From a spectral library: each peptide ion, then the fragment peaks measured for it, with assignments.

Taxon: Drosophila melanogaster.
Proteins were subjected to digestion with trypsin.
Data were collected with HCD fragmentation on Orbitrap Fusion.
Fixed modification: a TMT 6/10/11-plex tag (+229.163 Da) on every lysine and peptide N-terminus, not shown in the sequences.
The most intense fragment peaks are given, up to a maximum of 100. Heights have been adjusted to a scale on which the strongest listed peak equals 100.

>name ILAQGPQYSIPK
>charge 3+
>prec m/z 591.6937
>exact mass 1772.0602
m/z, 相対強度, 帰属
120.081, 2, 
136.076, 11, imm Y
155.081, 3, int(GP)
172.108, 6, 
173.128, 1, 
175.119, 1, 
198.124, 1, int(PQ-CO)
226.118, 12, int(PQ)
230.170, 17, cleaved tag
233.092, 1, int(YS-H2O)
237.168, 6, y2^2
248.180, 1, 
251.102, 1, int(YS)
264.191, 1, 
283.140, 6, int(QGP)
288.203, 4, 
315.259, 4, a1
328.220, 2, y4-H2O^2
343.254, 9, b1
344.160, 2, 
348.217, 1, 
352.161, 1, 
356.731, 4, 
376.275, 17, y1
404.765, 1, 
413.770, 2, 
428.343, 1, a2
441.176, 3, 
456.338, 13, b2
458.203, 3, 
459.239, 3, 
460.281, 1, 
472.325, 1, 
473.328, 100, y2
499.380, 1, a3
527.375, 21, b3
544.401, 4, 
551.320, 2, 
586.412, 4, y3
627.439, 5, a4
655.434, 32, b4
673.444, 7, y4
684.460, 1, a5
694.445, 1, b5-H2O
695.427, 6, b5-NH3
712.455, 41, b5
826.535, 1, 
836.507, 3, y5
909.571, 2, a7
937.566, 10, b7
1169.650, 4, b9-H2O
1170.653, 5, 
1187.660, 1, b9
1188.663, 2, 
$$$$
Est. probability: 99%

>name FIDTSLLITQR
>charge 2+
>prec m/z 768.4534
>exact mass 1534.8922
m/z, 相対強度, 帰属
120.081, 2, imm F
154.061, 2, 
157.109, 2, y1-H2O
158.093, 7, y1-NH3
173.150, 4, 
175.119, 47, y1
175.156, 2, 
176.160, 4, 
186.153, 6, 
188.160, 8, 
195.077, 2, 
199.181, 3, int(LL-CO)
201.124, 2, int(SL)
212.103, 2, int(TQ-H2O)
215.139, 3, int(IT)
225.135, 2, 
226.119, 2, 
227.176, 4, int(LL)
229.167, 3, 
230.114, 14, int(TQ)
230.170, 100, cleaved tag
252.098, 2, 
268.141, 6, 
269.125, 7, 
284.161, 5, int(TSL-H2O)
286.104, 3, int(DTS-H2O)
286.151, 14, y2-NH3
302.172, 5, int(TSL)
303.178, 11, y2
304.115, 2, int(DTS)
309.120, 2, 
314.208, 3, int(SLL)
326.146, 3, 
328.223, 2, int(LIT)
330.166, 2, int(IDT)
349.244, 37, a1
352.162, 3, 
369.189, 3, 
370.173, 7, 
376.236, 2, 
376.256, 2, 
377.239, 64, b1
379.208, 5, 
387.199, 18, y3-NH3
388.214, 4, 
397.245, 2, 
399.188, 7, 
404.226, 15, y3
415.256, 6, int(TSLL)
417.199, 6, int(IDTS)
444.756, 4, 
462.329, 9, a2
490.324, 19, b2
500.284, 4, y4-NH3
502.288, 2, 
507.350, 2, 
512.273, 5, 
517.311, 9, y4
528.341, 2, 
530.284, 9, 
533.366, 3, 
605.352, 55, b3
613.368, 2, y5-NH3
625.358, 3, 
630.395, 8, y5
643.368, 4, 
662.373, 2, 
678.405, 2, a4
688.390, 3, b4-H2O
706.400, 13, b4
743.480, 6, y6
746.443, 10, 
749.402, 2, 
759.451, 7, precursor-H2O^2
765.438, 5, a5
775.421, 18, b5-H2O
793.432, 45, b5
830.513, 10, y7
860.510, 2, 
878.522, 10, a6
887.534, 8, 
888.502, 10, b6-H2O
906.517, 44, b6
913.550, 3, y8-H2O
931.561, 56, y8
991.606, 3, a7
1019.601, 28, b7
1029.563, 2, y9-NH3
1046.588, 16, y9
1132.686, 5, b8
1159.672, 16, y10
1306.742, 7, 
1334.752, 2, 
1336.760, 2, 
1360.759, 3, 
1361.759, 3, 
1363.767, 3, 
1377.780, 9, 
1378.780, 19, 
1380.787, 20, 
$$$$
Est. probability: 99%

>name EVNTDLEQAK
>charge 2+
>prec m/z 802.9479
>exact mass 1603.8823
m/z, 相対強度, 帰属
158.136, 2, 
173.149, 3, 
176.159, 6, 
186.153, 5, 
188.159, 6, 
214.118, 1, int(VN)
216.098, 2, int(NT)
229.167, 2, 
230.170, 94, cleaved tag
243.134, 1, int(LE)
248.180, 3, 
313.243, 2, 
330.270, 2, 
331.124, 3, int(NTD)
331.217, 32, a1
358.208, 2, 
359.212, 83, b1
371.192, 2, int(LEQ)
376.275, 50, y1
401.215, 1, 
430.193, 2, int(VNTD)
430.286, 18, a2
444.208, 2, int(NTDL)
447.312, 37, y2
457.297, 2, 
458.281, 36, b2
475.307, 4, 
544.329, 6, a3
557.361, 3, y3-H2O
558.344, 9, y3-NH3
572.324, 30, b3
573.251, 2, 
575.371, 40, y3
590.334, 1, 
629.345, 3, 
645.376, 8, a4
655.361, 2, b4-H2O
660.371, 2, 
662.377, 2, 
672.318, 1, 
673.371, 13, b4
686.403, 5, y4-H2O
690.398, 3, 
691.380, 2, 
704.413, 26, y4
714.399, 1, 
716.414, 4, 
724.886, 1, 
744.374, 2, 
770.388, 5, b5-H2O
771.369, 4, b5-NH3
775.397, 1, 
779.946, 1, 
780.442, 1, 
780.935, 5, 
785.430, 2, 
787.396, 3, 
788.398, 100, b5
793.943, 15, precursor-H2O^2
794.437, 27, precursor-NH3^2
800.470, 2, y5-NH3
816.495, 1, 
817.497, 50, y5
827.482, 1, 
873.487, 4, a6
876.446, 1, 
901.482, 24, b6
914.514, 1, y6-H2O
915.498, 2, y6-NH3
932.525, 16, y6
990.488, 2, 
1002.530, 7, a7
1012.514, 2, b7-H2O
1013.499, 2, b7-NH3
1015.561, 2, y7-H2O
1030.525, 39, b7
1033.572, 15, y7
1047.551, 6, 
1089.556, 1, 
1091.565, 1, 
1113.562, 2, 
1129.603, 1, y8-H2O
1130.588, 10, y8-NH3
1140.572, 2, b8-H2O
1141.559, 2, b8-NH3
1147.615, 23, y8
1158.583, 27, b8
1201.625, 1, a9
1211.606, 1, b9-H2O
1212.593, 1, b9-NH3
1229.617, 12, b9
1246.685, 17, y9
1247.628, 4, 
1357.715, 2, 
1375.727, 8, 
1429.745, 6, 
1430.741, 8, 
1446.763, 10, 
1447.762, 36, 
1449.769, 28, 
$$$$
Est. probability: 99%